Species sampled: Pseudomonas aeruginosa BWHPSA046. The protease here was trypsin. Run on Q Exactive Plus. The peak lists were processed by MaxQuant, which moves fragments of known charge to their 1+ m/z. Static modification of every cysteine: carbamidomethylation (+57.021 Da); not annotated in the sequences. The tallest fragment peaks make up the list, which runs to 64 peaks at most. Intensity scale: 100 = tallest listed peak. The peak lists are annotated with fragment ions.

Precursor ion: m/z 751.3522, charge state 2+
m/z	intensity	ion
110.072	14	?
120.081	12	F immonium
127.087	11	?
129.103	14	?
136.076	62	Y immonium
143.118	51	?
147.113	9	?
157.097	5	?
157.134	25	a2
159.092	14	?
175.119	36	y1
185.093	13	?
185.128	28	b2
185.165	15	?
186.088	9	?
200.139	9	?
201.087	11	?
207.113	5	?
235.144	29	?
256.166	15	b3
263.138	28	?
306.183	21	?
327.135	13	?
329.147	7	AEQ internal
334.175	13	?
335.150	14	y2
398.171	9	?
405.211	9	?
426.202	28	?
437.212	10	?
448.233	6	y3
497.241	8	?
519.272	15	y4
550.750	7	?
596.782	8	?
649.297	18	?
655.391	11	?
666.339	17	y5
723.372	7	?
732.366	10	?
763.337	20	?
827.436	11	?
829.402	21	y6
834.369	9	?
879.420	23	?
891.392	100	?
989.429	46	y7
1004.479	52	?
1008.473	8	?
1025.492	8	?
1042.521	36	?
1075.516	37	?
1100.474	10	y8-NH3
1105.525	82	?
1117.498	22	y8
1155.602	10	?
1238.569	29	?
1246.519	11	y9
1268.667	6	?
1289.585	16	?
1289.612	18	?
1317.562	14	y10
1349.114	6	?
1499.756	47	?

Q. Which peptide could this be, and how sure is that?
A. ALAEQCYFAICR
Confidence: high, 99%
Close rivals: none close

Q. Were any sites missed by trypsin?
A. No site was missed.

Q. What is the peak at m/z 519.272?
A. m/z 519.272: y4, the last 4 residues (AICR), charge 1+.

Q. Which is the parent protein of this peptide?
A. Biosynthetic arginine decarboxylase (speA, Q9HUX1), residues 426 to 437.